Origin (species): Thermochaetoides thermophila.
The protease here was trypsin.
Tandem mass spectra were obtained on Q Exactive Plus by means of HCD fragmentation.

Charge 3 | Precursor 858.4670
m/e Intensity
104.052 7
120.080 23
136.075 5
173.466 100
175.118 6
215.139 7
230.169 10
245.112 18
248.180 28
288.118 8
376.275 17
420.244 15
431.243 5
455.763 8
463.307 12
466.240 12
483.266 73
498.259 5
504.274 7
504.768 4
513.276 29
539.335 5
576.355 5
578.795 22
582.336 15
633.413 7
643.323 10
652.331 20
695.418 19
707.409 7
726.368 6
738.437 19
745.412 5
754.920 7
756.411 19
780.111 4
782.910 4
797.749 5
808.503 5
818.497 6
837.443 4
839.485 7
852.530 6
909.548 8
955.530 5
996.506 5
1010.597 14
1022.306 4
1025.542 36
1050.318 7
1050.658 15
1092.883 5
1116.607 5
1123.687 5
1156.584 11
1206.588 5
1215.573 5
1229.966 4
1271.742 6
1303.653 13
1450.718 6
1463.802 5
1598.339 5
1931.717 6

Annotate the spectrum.
104.052 = Imm-M, 120.080 = Imm-F, 175.118 = y(1), 230.169 = cleaved tag, 288.118 = internal TAD, 431.243 = b(2), 466.240 = y(4)-NH3, 483.266 = y(4), 582.336 = y(5), 695.418 = y(6), 738.437 = b(5), 808.503 = y(7), 839.485 = b(6), 909.548 = y(8), 1010.597 = y(9), 1025.542 = b(8), 1123.687 = y(10), 1156.584 = b(9), 1303.653 = b(10), 1450.718 = b(11)

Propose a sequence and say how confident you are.
(tmt)-NSPPLTADMFFITTLLVPPNR
Reliability: high, 99%

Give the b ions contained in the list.
b2, b5, b6, b8, b9, b10 and b11.

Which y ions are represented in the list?
y1, y4, y5, y6, y7, y8, y9 and y10.

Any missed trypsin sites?
Count: 0.